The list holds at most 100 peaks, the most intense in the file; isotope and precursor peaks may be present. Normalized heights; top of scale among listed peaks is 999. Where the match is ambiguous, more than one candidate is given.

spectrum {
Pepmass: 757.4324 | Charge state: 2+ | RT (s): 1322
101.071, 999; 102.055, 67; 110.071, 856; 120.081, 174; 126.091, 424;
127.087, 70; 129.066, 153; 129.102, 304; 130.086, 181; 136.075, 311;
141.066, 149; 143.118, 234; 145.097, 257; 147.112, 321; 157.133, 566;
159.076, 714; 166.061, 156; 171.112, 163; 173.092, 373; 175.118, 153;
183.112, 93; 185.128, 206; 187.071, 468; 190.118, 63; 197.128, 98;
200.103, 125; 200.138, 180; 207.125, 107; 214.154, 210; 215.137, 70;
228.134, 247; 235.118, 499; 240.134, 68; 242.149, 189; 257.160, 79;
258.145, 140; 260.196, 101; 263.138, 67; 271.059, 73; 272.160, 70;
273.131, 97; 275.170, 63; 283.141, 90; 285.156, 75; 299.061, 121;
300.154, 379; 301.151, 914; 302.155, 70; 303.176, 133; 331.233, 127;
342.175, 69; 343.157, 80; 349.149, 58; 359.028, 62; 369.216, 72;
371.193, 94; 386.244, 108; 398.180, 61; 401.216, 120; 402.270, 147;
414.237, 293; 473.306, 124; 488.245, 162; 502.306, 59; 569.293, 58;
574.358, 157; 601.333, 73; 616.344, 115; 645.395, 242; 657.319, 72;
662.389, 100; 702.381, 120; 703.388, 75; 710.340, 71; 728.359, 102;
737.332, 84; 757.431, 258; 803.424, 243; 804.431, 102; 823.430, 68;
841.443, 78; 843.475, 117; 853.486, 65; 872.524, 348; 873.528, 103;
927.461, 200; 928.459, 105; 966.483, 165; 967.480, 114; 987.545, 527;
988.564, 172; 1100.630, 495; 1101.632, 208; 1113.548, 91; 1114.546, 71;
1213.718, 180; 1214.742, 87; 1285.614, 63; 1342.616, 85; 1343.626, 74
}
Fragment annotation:
147.112,y1 +K
260.196,y2 +I
331.233,y3 +A
402.270,y4 +A
473.306,y5 +A
574.358,y6 +T
645.395,y7 +A
872.524,y9 +GK[Acetyl]
987.545,y10 +D
1100.630,y11 +L
1213.718,y12 +I
173.092,b2 +TA
301.151,b3 +Q
414.237,b4 +I
129.102,y1-18
130.086,y1-17
662.389,y13-18(2+)
283.141,b3-18
145.097,a2
757.431,prec(2+)
101.071,immonium Q
126.091,immonium K(ac)-17
143.118,immonium K(ac)
302.155,b3+i
873.528,y9+i
1101.632,y11+i
Sequence: TAQILDGK[Acetyl]ATAAAIK, 99%
Mods: acetylation on K8; Chemical formula: C66H116N18O22; From protein: Bifunctional protein FolD (folD, Q9K3J6); Position in protein: 2-16; Neutral mass: 1512.850 Da; Order not fixed by the main ion series: T1-A2, G7-K8

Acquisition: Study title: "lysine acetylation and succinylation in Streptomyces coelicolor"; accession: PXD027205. Sample origin: Streptomyces coelicolor. The study maps lysine acetylation and succinylation in Streptomyces coelicolor and tests how deleting the sirtuin-type deacylases CobB1 and CobB2 changes them. Wild type was profiled for the acetylome, and wild type, ∆SccobB1 and ∆SccobB2 were quantified in three biological replicates after antibody enrichment of acetylated or succinylated peptides. Recorded for this sample: strain: M145; material: mycelium cells; medium: TSB with 50 mM glucose; time: log phase, 2 days. The peptides result from digestion with trypsin. Fragment spectra were generated by HCD and measured on Q Exactive HF-X.